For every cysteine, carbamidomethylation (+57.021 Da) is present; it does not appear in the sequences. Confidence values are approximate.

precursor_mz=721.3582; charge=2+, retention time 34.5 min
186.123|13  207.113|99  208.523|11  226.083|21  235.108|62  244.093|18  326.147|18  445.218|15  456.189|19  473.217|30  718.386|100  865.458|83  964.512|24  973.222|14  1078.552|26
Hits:
1. AYENVFPNNFVK (90%)
Mods: none | Formula: C68H96N16O19 | Error: -1.3 ppm | Share of listed intensity explained: 82% | Bonds covered: 5 of 11 | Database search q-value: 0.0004 | Measured neutral mass: 1440.702 Da
Peak labels:
* 718.39 = y6
* 207.11 = a2
* 865.46 = y7
* 235.11 = b2
* 1078.55 = y9
* 964.51 = y8
* 226.08 = internal EN-H2O
* 244.09 = internal EN
* 326.15 = internal PNN

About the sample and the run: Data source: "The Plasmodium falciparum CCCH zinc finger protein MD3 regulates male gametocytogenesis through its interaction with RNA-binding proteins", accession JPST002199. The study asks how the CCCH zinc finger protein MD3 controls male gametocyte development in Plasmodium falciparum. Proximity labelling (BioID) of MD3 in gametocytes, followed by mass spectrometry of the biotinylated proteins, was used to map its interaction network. The sample: organism: Plasmodium falciparum. Protease: trypsin. Dissociation method: HCD.